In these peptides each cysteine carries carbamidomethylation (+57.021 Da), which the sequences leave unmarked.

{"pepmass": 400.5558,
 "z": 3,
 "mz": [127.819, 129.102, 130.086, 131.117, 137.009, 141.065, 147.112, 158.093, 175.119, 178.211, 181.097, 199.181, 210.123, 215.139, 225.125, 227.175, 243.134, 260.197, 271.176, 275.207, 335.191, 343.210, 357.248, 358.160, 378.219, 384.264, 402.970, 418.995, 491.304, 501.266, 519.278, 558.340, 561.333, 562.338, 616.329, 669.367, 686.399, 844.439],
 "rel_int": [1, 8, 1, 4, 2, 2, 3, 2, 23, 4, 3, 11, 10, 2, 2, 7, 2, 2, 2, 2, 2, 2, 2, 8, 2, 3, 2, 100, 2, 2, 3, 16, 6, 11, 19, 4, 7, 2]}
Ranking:
- LLEDIPEDKK [0.99]
Modifications: none
Error: +0.9 ppm
Matched intensity: 20%
Bond coverage: 6 of 9
Source protein: CCAAT/enhancer-binding protein gamma-like (LOC113494258, A0A7E5VJ43)
Stretches of unproven order: D4-I5, E7-D8
Peak assignments: 129.102 [y1-H2O], 130.086 [y1-NH3], 147.112 [y1], 199.181 [a2], 227.175 [b2], 275.207 [y2], 501.266 [y4-H2O], 519.278 [y4], 616.329 [y5], 844.439 [y7]

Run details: Organisms in this study: Spodoptera frugiperda and Trichoplusia ni. The sample: strain: High Five; material: cells; extract: tryptic peptides, high pH reversed-phase prefractionated; method: MaxQuant Andromeda peak list, HCD FTMS. enzyme=trypsin. Multiply charged fragments may be listed at their singly charged m/z, since the data were charge-deconvoluted.